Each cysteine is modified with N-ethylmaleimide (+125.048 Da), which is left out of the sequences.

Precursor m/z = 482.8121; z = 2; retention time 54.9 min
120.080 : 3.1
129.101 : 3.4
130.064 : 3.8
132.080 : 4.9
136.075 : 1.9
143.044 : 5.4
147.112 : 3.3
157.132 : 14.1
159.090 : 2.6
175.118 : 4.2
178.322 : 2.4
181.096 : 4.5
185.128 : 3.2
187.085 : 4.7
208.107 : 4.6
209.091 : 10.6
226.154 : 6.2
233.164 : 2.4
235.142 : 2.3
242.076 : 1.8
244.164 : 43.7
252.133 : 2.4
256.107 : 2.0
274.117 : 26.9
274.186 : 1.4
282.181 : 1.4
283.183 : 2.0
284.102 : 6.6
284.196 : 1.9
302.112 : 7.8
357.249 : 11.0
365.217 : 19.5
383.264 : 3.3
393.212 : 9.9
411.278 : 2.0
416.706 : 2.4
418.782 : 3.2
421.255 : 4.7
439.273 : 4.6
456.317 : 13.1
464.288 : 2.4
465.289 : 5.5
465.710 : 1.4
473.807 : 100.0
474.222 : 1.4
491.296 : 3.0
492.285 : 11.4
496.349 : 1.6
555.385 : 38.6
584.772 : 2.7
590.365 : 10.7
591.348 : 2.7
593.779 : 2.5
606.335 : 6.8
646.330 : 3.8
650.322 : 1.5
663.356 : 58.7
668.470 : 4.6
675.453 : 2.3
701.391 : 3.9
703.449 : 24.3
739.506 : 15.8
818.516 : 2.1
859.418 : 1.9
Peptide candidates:
* QPAIVVLPK 99%
PTMs: none; Calculated mass: 963.6117 Da; Share of listed intensity explained: 61%; Cleavages seen: 8 of 8; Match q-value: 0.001; Residues whose order the peaks leave open: none
What each peak is:
129.101: y1-H2O+
147.112: y1+
157.132: int AI-CO
185.128: int AI
208.107: b2-H2O+
209.091: b2-NH3+
226.154: y2-H2O+
244.164: y2+
282.181: int PAI
284.196: int AIV
357.249: y3+
383.264: int AIVV
393.212: b4-NH3+
418.782: y8++
456.317: y4+
473.807: p-H2O++
491.296: b5-H2O+
492.285: b5-NH3+
555.385: y5+
590.365: b6-H2O+
591.348: b6-NH3+
668.470: y6+
703.449: b7-H2O+
739.506: y7+
818.516: b8+

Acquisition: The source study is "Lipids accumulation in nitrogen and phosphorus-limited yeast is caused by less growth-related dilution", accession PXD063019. Species listed for the study: Yarrowia lipolytica and Rhodotorula toruloides. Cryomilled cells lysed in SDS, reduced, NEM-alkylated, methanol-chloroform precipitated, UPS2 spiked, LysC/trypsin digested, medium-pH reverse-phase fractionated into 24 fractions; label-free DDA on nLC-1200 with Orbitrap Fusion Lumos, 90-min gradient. Recorded for this sample: strain: IFO0880; material: cells; method: label-free data-dependent acquisition, Orbitrap Fusion Lumos. The enzyme used for digestion was trypsin. Fragmentation technique: HCD.